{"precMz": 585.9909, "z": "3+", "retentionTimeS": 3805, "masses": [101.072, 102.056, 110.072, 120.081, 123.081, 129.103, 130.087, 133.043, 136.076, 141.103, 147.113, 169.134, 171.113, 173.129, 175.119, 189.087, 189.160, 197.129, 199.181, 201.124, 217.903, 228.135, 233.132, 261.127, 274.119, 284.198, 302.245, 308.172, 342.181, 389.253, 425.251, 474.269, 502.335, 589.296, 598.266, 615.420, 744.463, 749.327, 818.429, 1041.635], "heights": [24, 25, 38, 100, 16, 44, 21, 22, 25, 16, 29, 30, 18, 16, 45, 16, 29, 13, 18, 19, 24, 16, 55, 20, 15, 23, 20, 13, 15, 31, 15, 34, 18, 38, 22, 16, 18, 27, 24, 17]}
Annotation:
ion	m/z
immonium E	102.056
immonium H	110.072
y(1)-H2O	129.103
y(1)-NH3	130.087
y(1)	147.113
b(2)-CH4SO	197.129
a(2)	233.132
b(2)	261.127
int LLG	284.198
int LGH	308.172
y(2)	389.253
y(3)	502.335
y(4)	615.420
y(5)	744.463
y(8)	1041.635
Shortlist:
1) M(ox)LLGHM(ox)PTVELLK(gg)K, 99%
Modifications: oxidation on M1, oxidation on M6 and a diglycine remnant of ubiquitin on K13
Formula: C77H134N20O22S2
Explained intensity: 37%
From protein: PCI domain-containing protein 2 (PCID2, Q5JVF3)
Residues: 260-273
Stretches of unproven order: M1-L2, L3-M6, P7-V9

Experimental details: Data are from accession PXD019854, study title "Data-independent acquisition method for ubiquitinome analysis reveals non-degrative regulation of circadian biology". The sample material stems from Homo sapiens. Sample details: strain: U2OS; material: cells; treatment: MG132 (proteasome inhibitor); dose: 10 µM; time: 4 h; medium: DMEM with 10% fetal bovine serum; extract: diGly (K-ε-GG) antibody enrichment; fraction: pool P1. Protease used: trypsin. Instrument and fragmentation method: Q Exactive, HCD.